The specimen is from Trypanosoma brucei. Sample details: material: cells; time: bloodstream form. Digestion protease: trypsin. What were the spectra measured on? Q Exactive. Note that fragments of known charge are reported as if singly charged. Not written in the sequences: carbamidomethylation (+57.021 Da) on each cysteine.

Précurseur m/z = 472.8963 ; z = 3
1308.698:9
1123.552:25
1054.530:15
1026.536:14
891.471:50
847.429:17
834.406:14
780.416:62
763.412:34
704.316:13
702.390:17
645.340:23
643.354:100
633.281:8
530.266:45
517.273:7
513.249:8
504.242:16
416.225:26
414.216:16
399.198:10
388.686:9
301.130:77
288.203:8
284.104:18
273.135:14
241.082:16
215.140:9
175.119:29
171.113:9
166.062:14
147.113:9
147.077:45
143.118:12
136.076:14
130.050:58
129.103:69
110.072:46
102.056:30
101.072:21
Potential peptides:
1) KLESAPHQYSEQ (90%)
Elemental formula: C61H93N17O22
Precursor error: -0.7 ppm
Explained intensity: 34%
Bonds covered: 4 of 11
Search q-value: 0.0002
Source protein: Protease regulatory ATPase subunit 4 (Tb10.70.3930, Q38BP7)
Species: Trypanosoma brucei
Neutral mass: 1415.667 Da
Peak labels:
1308.698:9 "unknown"
1123.552:25 "b10-18"
1054.530:15 "b9"
1026.536:14 "a9"
891.471:50 "b8"
847.429:17 "unknown"
834.406:14 "unknown"
780.416:62 "unknown"
763.412:34 "b7"
704.316:13 "unknown"
702.390:17 "unknown"
645.340:23 "unknown"
643.354:100 "unknown"
633.281:8 "unknown"
530.266:45 "unknown"
517.273:7 "unknown"
513.249:8 "unknown"
504.242:16 "unknown"
416.225:26 "unknown"
414.216:16 "unknown"
399.198:10 "unknown"
388.686:9 "unknown"
301.130:77 "unknown"
288.203:8 "unknown"
284.104:18 "unknown"
273.135:14 "unknown"
241.082:16 "unknown"
215.140:9 "unknown"
175.119:29 "unknown"
171.113:9 "unknown"
166.062:14 "unknown"
147.113:9 "unknown"
147.077:45 "y1"
143.118:12 "unknown"
136.076:14 "Imm-Y"
130.050:58 "y1-17"
129.103:69 "unknown"
110.072:46 "Imm-H"
102.056:30 "Imm-E"
101.072:21 "Imm-Q"